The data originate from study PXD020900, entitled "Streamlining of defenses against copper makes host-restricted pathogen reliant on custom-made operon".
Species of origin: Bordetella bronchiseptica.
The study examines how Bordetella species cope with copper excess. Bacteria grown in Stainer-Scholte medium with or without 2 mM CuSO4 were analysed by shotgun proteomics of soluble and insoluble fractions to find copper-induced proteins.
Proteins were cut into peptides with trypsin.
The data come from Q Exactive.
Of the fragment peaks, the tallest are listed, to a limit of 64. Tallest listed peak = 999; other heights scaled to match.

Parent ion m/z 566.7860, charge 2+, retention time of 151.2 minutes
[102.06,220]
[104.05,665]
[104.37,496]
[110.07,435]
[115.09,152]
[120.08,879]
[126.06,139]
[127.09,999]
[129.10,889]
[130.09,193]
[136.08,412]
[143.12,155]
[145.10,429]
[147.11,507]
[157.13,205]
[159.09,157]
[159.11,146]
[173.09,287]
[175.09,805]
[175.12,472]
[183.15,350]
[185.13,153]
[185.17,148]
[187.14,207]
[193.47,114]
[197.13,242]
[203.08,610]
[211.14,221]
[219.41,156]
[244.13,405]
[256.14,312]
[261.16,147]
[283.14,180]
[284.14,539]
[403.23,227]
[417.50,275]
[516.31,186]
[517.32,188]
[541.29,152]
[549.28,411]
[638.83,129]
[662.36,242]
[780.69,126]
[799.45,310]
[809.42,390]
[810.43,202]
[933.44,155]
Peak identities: 104.05 is imm M, 129.10 is y_1-H2O, 130.09 is y_1-NH3, 147.11 is y_1, 159.09 is imm W, 175.09 is a_2, 203.08 is b_2, 244.13 is y_2-NH3, 261.16 is y_2, 403.23 is y_4, 516.31 is y_5, 799.45 is y_7
Rank 1: AMMPWIAANK (0.99)
Explained intensity: 33%
Cleavages seen: 6 of 9
Source protein: Ketol-acid reductoisomerase (NADP(+)) (ilvC, Q7WCP6)
Location: 322-331
Precursor neutral mass: 1131.557 Da
Residues the ladder does not order: A1-M2, P4-W5